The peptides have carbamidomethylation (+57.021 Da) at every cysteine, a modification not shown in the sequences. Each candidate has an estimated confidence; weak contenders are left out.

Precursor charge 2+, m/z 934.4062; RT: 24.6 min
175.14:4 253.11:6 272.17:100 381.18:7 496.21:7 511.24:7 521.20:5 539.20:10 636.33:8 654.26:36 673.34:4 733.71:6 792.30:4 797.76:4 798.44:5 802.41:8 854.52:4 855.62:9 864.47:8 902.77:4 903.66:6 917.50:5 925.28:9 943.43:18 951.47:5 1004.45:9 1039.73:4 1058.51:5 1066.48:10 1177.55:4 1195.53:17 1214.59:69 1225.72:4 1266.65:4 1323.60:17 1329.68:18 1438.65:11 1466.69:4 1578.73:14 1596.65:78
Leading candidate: TGN[Deamidated]GAHDPLSDEGATGDPR [0.95]
Formula: C74H114N24O33
Error: -0.1 ppm
Intensity explained: 84%
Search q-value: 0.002
Observed mass: 1866.798 Da
Fragment matches: 175.14 -> y(1); 272.17 -> y(2); 511.24 -> a(6); 521.20 -> b(6)-H2O; 539.20 -> b(6); 636.33 -> b(7)-H2O; 654.26 -> b(7); 673.34 -> y(7); 733.71 -> y(14)²⁺; 797.76 -> y(16)²⁺; 802.41 -> y(8); 855.62 -> y(17)²⁺; 864.47 -> b(9); 917.50 -> y(9); 925.28 -> prec-H2O²⁺; 951.47 -> b(10); 1004.45 -> y(10); 1066.48 -> b(11); 1177.55 -> b(12)-H2O; 1195.53 -> b(12); 1214.59 -> y(12); 1323.60 -> b(14); 1329.68 -> y(13); 1466.69 -> y(14); 1578.73 -> b(17)-H2O; 1596.65 -> b(17)

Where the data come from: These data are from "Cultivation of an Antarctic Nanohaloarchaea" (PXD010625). Conditions of this sample: run type: fraction series; organism: Candidatus Nanohaloarchaeum antarcticus with Halorubrum lacusprofundi (enrichment co-culture); material: cells (whole cell protein extract); extract: SDS-PAGE gel slice, in-gel trypsin digest; fraction: gel slice below 52 kDa. Enzyme used for proteolysis: trypsin. The measurements were made on Orbitrap Fusion Lumos. Fragments were measured at unit resolution, so match them within 0.5 m/z.